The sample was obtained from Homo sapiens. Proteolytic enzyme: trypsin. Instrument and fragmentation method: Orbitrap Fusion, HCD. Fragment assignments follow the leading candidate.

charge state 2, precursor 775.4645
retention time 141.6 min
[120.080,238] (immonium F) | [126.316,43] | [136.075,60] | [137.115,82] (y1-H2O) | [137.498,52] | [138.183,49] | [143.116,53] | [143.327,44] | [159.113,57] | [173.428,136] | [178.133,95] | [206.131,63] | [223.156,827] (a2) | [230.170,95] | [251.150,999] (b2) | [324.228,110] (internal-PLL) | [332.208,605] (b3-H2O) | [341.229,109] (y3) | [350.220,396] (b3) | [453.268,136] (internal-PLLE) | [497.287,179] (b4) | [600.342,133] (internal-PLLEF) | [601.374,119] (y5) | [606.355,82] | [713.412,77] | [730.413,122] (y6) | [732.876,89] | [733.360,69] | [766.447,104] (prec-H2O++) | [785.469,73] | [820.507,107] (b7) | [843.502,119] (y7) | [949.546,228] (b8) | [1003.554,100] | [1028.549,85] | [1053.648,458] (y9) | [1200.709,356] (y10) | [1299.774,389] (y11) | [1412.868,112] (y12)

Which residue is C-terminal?
It is lysine (K).

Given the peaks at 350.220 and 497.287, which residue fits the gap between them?
The two peaks differ by 147.067; this matches phenylalanine (F), residue mass 147.068.

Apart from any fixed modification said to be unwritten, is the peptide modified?
Yes, the following: a heavy SILAC label on K13.

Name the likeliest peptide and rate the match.
- HLVFPLLEFLSVK[Label:13C(6)15N(2)]: 0.99

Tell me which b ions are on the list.
b2, b3, b4, b7 and b8.

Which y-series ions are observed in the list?
y3, y5, y6, y7, y9, y10, y11 and y12.

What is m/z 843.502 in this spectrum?
m/z: 843.502 | Ion: y7 | Description: the last 7 residues (LEFLSVK), charge 1+